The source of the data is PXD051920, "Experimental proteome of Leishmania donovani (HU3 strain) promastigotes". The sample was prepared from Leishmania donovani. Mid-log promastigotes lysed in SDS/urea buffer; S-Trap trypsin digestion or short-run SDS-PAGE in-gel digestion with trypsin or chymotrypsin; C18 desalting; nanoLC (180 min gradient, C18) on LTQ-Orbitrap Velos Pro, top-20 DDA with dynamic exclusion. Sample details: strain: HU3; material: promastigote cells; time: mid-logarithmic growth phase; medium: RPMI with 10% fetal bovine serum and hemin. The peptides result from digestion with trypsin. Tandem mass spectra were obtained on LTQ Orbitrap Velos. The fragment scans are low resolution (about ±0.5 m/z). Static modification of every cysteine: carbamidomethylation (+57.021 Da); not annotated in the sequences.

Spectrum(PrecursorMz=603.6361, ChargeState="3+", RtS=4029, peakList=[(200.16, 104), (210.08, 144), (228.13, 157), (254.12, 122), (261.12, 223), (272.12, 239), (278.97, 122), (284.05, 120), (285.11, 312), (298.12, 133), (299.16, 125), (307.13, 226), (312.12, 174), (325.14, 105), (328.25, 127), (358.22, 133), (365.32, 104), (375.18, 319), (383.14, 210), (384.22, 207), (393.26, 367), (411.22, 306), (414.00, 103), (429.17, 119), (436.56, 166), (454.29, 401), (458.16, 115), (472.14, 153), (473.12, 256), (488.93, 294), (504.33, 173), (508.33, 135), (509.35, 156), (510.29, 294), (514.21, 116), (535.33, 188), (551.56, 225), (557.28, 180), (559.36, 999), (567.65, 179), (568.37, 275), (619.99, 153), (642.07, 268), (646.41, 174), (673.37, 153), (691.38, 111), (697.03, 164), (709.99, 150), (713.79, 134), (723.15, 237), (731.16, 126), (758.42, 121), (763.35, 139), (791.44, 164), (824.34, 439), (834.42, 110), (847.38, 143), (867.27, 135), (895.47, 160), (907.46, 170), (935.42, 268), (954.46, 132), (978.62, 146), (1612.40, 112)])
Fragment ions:
mz,ion
307.13,y2
535.33,y4
723.15,y6
824.34,y7
895.47,y8
642.07,y11++
691.38,y12++
791.44,y14++
228.13,b2
458.16,b8++
210.08,b2-H2O
411.22,b4-NH3
509.35,b5-H2O
510.29,b5-NH3
673.37,b6-NH3
200.16,a2
312.12,b3-NH3 or y5++
Peptide call: QVTVVYSHATTSVECK (firm, 99%)
Matched intensity: 27%; Backbone bonds with an ion: 8 of 15; Precursor neutral mass: 1807.886 Da